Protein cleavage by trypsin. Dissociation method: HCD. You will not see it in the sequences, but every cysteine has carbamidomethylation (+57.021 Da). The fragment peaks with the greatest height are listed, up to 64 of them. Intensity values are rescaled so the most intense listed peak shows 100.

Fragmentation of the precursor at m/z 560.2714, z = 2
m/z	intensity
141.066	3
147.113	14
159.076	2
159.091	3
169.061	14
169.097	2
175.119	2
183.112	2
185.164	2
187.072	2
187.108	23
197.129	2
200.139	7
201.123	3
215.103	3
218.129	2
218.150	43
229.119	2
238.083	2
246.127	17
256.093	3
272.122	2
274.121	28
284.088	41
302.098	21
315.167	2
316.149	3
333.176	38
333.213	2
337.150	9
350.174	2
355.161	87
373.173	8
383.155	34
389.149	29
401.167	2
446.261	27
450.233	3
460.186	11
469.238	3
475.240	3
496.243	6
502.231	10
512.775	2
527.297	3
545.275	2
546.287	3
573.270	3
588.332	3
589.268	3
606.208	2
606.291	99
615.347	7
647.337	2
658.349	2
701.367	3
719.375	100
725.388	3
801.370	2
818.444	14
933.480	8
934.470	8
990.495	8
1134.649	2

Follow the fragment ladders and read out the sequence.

The precursor at m/z 560.2714, charge 2+, has a neutral mass of 1118.528 Da.

Series: y; read from: C-terminus; start: water plus a proton (19.018):
y1 147.113: +128.095 = K
y2 218.150: +71.037 = A
y3 333.176: +115.026 = D
y4 446.261: +113.085 = L/I
y5 606.291: +160.030 = C(+57.02)
y6 719.375: +113.084 = L/I
y7 818.444: +99.069 = V
y9 990.495: +172.051 = a gap that fits D + G (order open)
Last y -> MH+ (whole peptide): 129.04 = E

b ladder, starting at 1.007 for a proton, read from the N-terminus:
b(n) 187.072: +186.065 = a gap that fits W, or A + D, or E + G (order open)
b(n) 302.098: +115.026 = D
b(n) 401.167: +99.069 = V

The complement of y 990.495 lies 57.02 from b 187.072: G

The assignment is EGDVLCLDAK, and calculation gives its mass as 1118.528 Da. The mass differences alone cannot distinguish L from I.

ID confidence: 0.99
Ion assignments: 147.11 (y1) | 159.08 (a2) | 169.06 (b2-H2O) | 187.07 (b2) | 187.11 (int. DV-CO) | 200.14 (y2-H2O) | 201.12 (y2-NH3) | 215.10 (int. DV) | 218.15 (y2) | 229.12 (int. LD) | 246.13 (int. LC-CO) | 272.12 (int. GDV) | 274.12 (int. LC) | 284.09 (b3-H2O) | 302.10 (b3) | 315.17 (y3-H2O) | 316.15 (y3-NH3) | 333.18 (y3) | 373.17 (a4) | 383.16 (b4-H2O) | 389.15 (int. CLD) | 401.17 (b4) | 446.26 (y4) | 460.19 (int. CLDA) | 496.24 (b5-H2O) | 502.23 (int. LCLD) | 589.27 (y5-NH3) | 606.29 (y5) | 701.37 (y6-H2O) | 719.38 (y6) | 818.44 (y7) | 990.50 (y9)